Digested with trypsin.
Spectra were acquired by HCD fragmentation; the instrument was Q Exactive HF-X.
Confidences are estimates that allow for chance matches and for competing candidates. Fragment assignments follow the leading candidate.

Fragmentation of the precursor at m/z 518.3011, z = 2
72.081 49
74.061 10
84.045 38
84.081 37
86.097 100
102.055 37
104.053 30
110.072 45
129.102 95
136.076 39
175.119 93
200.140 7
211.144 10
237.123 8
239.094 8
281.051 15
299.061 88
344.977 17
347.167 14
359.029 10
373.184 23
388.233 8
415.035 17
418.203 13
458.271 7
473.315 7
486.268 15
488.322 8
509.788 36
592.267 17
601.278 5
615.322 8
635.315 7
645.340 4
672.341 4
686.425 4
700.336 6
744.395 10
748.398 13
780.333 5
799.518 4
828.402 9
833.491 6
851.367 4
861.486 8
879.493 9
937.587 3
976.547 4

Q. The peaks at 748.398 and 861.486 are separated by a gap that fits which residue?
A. The peaks are 113.088 apart, matching leucine or isoleucine (L/I) with residue mass 113.084.

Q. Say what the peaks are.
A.
m/z 175.12: y1 +R
m/z 488.32: y4 +SLL
m/z 879.49: y7 +YVE
m/z 635.32: b5
m/z 748.40: b6 +L
m/z 861.49: b7 +L
m/z 833.49: a7
m/z 509.79: p-NH3^2
m/z 72.08: imm(V)
m/z 84.05: imm(E-H2O)
m/z 86.10: imm(L/I)
m/z 102.06: imm(E)
m/z 136.08: imm(Y)

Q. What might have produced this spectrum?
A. RYVESLLR
How sure: strong
Also possible: n/a